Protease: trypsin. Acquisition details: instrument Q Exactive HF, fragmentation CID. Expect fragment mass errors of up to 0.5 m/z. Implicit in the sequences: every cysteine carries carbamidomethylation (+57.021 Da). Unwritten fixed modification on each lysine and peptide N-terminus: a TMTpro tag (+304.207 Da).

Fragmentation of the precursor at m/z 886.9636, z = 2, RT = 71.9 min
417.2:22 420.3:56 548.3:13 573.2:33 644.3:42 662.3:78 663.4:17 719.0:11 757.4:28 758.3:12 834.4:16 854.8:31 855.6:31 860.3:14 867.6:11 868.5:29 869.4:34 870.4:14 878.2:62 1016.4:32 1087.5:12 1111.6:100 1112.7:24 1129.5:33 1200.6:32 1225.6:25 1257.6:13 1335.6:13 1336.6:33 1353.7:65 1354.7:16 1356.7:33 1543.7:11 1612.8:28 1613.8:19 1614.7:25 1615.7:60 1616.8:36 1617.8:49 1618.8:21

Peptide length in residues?
Length: 14 residues.

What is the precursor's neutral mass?
(m/z − 1.00728) × 2 = 1771.913 Da.

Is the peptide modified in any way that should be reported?
No, none to report.

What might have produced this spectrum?
DQNPEQLAGVGQGR
Confidence in the match: secure

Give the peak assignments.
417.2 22 y4
420.3 56 b1
548.3 13 b2
573.2 33 y6
644.3 42 y7
662.3 78 b3
663.4 17 b3 13C
719.0 11 ?
757.4 28 y8
758.3 12 y8 13C
834.4 16 ?
854.8 31 ?
855.6 31 ?
860.3 14 a5
867.6 11 ?
868.5 29 y9-NH3
869.4 34 ?
870.4 14 ?
878.2 62 p-H2O^2+
1016.4 32 b6
1087.5 12 ?
1111.6 100 y11
1112.7 24 y11 13C
1129.5 33 b7
1200.6 32 b8
1225.6 25 y12
1257.6 13 b9
1335.6 13 y13-H2O
1336.6 33 y13-NH3
1353.7 65 y13
1354.7 16 y13 13C
1356.7 33 b10
1543.7 11 ?
1612.8 28 ?
1613.8 19 ?
1614.7 25 ?
1615.7 60 ?
1616.8 36 ?
1617.8 49 ?
1618.8 21 ?